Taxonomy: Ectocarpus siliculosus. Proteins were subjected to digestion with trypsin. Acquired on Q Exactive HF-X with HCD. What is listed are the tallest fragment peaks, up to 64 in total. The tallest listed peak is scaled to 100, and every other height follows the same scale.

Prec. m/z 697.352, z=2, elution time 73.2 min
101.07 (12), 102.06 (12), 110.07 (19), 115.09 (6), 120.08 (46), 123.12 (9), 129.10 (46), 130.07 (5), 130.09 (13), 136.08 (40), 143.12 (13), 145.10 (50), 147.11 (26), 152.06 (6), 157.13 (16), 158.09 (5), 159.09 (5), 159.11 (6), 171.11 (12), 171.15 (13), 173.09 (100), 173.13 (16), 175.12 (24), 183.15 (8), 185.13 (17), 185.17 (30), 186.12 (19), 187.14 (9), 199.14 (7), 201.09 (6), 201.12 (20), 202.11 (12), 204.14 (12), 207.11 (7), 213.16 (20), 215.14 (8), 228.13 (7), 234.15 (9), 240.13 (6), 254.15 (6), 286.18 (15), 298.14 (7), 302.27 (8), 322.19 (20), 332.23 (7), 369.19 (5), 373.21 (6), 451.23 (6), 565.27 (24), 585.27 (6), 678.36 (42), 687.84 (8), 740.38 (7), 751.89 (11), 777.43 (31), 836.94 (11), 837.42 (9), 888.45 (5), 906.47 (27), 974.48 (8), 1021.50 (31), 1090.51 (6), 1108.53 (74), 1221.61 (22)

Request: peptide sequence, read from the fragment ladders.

Precursor m/z 697.352 at 2+ works out to 1392.689 Da neutral mass.

y series, read from the C-terminus, beginning at water plus a proton (19.018):
y1 175.12: +156.10 = R
y2 322.19: +147.07 = F
y3 451.23: +129.04 = E
y4 565.27: +114.04 = N
y5 678.36: +113.09 = L/I
y6 777.43: +99.07 = V
y7 906.47: +129.04 = E
y8 1021.50: +115.03 = D
y9 1108.53: +87.03 = S
y10 1221.61: +113.08 = L/I
From the final y ion to the full peptide (MH+): 172.09 = a gap, perhaps A + T

Reading from the N-terminal end, the b series starts at a proton (1.007):
b2 173.09: +172.08 = a gap, perhaps A + T
b3 286.18: +113.09 = L/I
b4 373.21: +87.03 = S

From these steps alone: [172.08 Da]LSDEVLNEFR. L is written for L/I.

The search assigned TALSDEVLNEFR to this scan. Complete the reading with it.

172.08 = TA (calculated 172.085)
Peptide mass: 1392.689 Da (calculated).

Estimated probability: 99%
Annotated peaks:
102.06,imm(E)
120.08,imm(F)
145.10,a2
157.13,int AL-CO
158.09,y1-NH3
173.09,b2
173.13,int LS-CO
175.12,y1
185.13,int AL
185.17,int VL-CO
201.12,int LS
213.16,int VL
228.13,int LN
286.18,b3
322.19,y2
373.21,b4
451.23,y3
565.27,y4
678.36,y5
777.43,y6
888.45,y7-H2O
906.47,y7
1021.50,y8
1090.51,y9-H2O
1108.53,y9
1221.61,y10